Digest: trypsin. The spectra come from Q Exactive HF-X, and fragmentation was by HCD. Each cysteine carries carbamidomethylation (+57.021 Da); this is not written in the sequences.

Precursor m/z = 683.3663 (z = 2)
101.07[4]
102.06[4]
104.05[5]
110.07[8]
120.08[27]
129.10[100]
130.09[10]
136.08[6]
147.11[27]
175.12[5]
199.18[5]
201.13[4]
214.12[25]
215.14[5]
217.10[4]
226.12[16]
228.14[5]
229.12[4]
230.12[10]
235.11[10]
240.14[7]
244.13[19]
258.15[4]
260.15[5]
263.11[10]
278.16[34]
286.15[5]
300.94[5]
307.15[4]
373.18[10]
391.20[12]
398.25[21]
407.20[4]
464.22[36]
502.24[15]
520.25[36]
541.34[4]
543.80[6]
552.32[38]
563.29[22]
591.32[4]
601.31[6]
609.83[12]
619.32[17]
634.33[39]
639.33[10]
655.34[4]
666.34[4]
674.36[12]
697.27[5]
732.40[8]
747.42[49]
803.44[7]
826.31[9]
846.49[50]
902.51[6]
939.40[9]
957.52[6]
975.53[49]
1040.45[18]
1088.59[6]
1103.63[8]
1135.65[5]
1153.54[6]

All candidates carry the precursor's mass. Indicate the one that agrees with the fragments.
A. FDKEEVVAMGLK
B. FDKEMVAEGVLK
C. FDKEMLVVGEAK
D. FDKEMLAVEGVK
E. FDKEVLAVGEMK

Answer: E (FDKEVLAVGEMK). Matching b and y ions: 9 for A, 9 for B, 9 for C, 9 for D and 19 for E.

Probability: 0.99
Explained peaks: 102.06 -> imm(E); 104.05 -> imm(M); 120.08 -> imm(F); 129.10 -> y1-H2O; 130.09 -> y1-NH3; 147.11 -> y1; 201.13 -> internal EV-CO; 228.14 -> internal AVG; 229.12 -> internal EV; 235.11 -> a2; 240.14 -> internal KE-H2O; 244.13 -> internal DK; 258.15 -> internal KE; 260.15 -> y2-H2O; 263.11 -> b2; 278.16 -> y2; 286.15 -> internal VGE; 391.20 -> b3; 407.20 -> y3; 464.22 -> y4; 502.24 -> b4-H2O; 520.25 -> b4; 543.80 -> y10-NH3^2+; 552.32 -> y10^2+; 563.29 -> y5; 591.32 -> a5; 601.31 -> b5-H2O; 609.83 -> y11^2+; 619.32 -> b5; 634.33 -> y6; 674.36 -> precursor-H2O^2+; 732.40 -> b6; 747.42 -> y7; 803.44 -> b7; 846.49 -> y8; 902.51 -> b8; 957.52 -> y9-H2O; 975.53 -> y9; 1103.63 -> y10